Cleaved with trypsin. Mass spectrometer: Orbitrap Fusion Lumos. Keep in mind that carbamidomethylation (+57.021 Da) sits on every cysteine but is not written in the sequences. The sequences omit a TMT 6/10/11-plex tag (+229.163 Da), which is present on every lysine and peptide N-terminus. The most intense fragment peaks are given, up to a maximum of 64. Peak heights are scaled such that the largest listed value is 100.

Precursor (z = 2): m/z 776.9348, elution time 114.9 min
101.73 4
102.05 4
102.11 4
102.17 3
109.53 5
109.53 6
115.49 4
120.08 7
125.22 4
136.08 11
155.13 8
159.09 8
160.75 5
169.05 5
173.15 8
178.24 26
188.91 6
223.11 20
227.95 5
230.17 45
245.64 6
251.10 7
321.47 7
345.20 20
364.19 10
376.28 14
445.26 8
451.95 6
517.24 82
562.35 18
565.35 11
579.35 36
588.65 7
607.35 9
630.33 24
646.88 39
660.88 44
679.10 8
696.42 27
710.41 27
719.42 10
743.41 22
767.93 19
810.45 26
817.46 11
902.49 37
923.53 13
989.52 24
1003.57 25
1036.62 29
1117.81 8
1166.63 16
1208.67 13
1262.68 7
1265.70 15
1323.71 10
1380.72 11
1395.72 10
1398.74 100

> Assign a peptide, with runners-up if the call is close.
DGDILGKYVD
Certainty: almost certain

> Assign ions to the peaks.
136.08 imm(Y)
230.17 whole tag
345.20 b1
517.24 b3
579.35 b7++
630.33 b4
660.88 b8++
710.41 b9++
743.41 b5
767.93 precursor-H2O++
810.45 y5
923.53 y6
1036.62 y7
1208.67 y9

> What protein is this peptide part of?
10 kDa heat shock protein, mitochondrial (A0ABI7YC17), residues 224 to 233; the same sequence is also encoded elsewhere (other genes: 1).

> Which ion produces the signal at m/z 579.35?
m/z 579.35 is due to b7++, that is, the first 7 residues (DGDILGK), charge 2+.